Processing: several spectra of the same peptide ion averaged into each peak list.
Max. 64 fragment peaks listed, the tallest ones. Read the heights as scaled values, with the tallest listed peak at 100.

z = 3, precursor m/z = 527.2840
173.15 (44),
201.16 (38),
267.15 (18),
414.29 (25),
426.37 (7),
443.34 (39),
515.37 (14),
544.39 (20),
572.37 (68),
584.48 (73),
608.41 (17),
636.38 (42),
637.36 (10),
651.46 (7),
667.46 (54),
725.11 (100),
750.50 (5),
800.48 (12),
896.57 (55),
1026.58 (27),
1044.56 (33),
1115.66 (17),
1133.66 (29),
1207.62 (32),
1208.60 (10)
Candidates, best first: {"LGIYHTPMIMYIK": 0.90}
Calculated monoisotopic mass: 1578.8302 Da
Order not shown by the fragments: L1-Y4, T6-M8, M10-K13
Annotated peaks: 725.11 [y12-H2O++], 584.48 [b5], 667.46 [y5], 1133.66 [y9], 1026.58 [b9], 1115.66 [y9-H2O]

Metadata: Material from Zea mays was analysed. Fragmentation method: HCD. Fragment masses are of low resolution, good to about 0.5 m/z.